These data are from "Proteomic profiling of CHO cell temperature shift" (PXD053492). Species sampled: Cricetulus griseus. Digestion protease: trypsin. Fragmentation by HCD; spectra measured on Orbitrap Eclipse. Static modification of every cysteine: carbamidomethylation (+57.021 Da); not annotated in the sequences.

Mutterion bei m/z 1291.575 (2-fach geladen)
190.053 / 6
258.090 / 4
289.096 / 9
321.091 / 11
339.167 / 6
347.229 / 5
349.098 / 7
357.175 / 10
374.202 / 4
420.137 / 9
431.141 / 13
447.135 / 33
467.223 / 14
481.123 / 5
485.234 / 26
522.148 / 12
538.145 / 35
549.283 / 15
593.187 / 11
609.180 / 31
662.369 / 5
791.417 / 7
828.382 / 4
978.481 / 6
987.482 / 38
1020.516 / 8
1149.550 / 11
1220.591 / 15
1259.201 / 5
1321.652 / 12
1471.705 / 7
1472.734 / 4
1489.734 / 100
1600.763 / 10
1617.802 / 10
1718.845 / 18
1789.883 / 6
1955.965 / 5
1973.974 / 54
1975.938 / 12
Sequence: (+42.01)-M(+15.99)MCGAPSATQPATAETQEISDTVK (70%); (+42.01)-MM(+15.99)CGAPSATQPATAETQEISDTVK (30%)
Species: Cricetulus griseus | Observed mass: 2581.135 Da
Peak assignments for the first candidate: 190.053 (b1), 289.096 (int CGA), 321.091 (b2), 347.229 (y3), 349.098 (int MCG), 357.175 (int PSAT), 420.137 (int MCGA), 481.123 (b3), 485.234 (int PSATQ), 538.145 (b4), 549.283 (y5), 609.180 (b5), 662.369 (y6), 791.417 (y7), 978.481 (y19-18^2), 987.482 (y19^2), 1020.516 (y9), 1149.550 (y10), 1220.591 (y11), 1321.652 (y12), 1471.705 (y14-18), 1472.734 (y14-17), 1489.734 (y14), 1600.763 (y15-17), 1617.802 (y15), 1718.845 (y16), 1789.883 (y17), 1955.965 (y19-18), 1973.974 (y19)